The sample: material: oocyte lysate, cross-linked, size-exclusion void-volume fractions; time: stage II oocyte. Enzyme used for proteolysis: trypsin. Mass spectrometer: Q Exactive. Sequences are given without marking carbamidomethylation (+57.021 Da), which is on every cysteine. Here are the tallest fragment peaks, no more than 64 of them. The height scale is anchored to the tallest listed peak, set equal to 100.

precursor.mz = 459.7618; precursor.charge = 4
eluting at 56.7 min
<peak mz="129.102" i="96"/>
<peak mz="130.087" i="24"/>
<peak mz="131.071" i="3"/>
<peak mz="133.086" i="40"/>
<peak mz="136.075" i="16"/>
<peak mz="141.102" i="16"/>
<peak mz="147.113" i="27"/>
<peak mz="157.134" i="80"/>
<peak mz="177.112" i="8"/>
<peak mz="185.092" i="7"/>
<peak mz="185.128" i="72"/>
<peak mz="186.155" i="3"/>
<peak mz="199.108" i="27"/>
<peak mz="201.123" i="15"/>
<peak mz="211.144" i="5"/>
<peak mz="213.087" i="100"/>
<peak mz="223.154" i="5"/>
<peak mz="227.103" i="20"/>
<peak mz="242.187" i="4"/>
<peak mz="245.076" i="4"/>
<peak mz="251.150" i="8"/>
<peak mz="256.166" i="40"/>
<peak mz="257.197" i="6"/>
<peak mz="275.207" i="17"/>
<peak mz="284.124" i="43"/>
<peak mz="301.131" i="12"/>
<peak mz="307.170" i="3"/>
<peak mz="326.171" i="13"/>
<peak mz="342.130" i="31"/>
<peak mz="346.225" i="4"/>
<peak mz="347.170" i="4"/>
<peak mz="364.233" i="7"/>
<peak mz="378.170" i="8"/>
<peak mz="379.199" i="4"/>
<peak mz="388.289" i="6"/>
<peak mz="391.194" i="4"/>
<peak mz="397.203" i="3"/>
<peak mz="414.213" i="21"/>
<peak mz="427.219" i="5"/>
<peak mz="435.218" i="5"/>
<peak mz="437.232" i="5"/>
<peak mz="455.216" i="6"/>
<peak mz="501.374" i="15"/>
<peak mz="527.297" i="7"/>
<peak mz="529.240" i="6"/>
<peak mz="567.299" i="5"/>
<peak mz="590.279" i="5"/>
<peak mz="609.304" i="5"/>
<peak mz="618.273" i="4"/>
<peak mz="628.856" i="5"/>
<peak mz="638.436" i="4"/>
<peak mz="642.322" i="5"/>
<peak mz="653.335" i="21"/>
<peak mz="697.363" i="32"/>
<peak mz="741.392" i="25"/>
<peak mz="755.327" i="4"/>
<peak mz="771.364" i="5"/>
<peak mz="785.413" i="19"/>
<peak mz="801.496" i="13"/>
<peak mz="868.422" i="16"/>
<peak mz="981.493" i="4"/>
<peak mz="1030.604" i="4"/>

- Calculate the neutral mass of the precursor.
  Taking the proton mass 1.00728 off the m/z and then multiplying by 4 gives 1835.018 Da.

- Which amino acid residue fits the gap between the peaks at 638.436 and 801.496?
  They sit 163.060 apart, and that matches tyrosine (Y) (residue mass 163.063).

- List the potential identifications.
  1) ALAPDLPEDLYHLIKK [0.99]

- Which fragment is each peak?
  y1-H2O at 129.102; y1-NH3 at 130.087; imm(Y) at 136.075; y1 at 147.113; a2 at 157.134; b2 at 185.128; b3 at 256.166; y2-H2O at 257.197; y2 at 275.207; APD internal at 284.124; PDL internal at 326.171; PED internal at 342.130; HLI internal at 364.233; y3 at 388.289; LYH internal at 414.213; DLPE internal at 455.216; y4 at 501.374; LYHL internal at 527.297; DLYH internal at 529.240; PEDLY internal at 618.273; y5 at 638.436; y6 at 801.496

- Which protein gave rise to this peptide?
  Ribosomal protein S13 L homeolog isoform X1 (rps13.L, A0A8J1MTC9), residues 83 to 98 (shared; other genes: 1).

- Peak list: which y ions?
  y1, y2, y3, y4, y5 and y6.

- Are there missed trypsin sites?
  Count: 1. Location: after K15.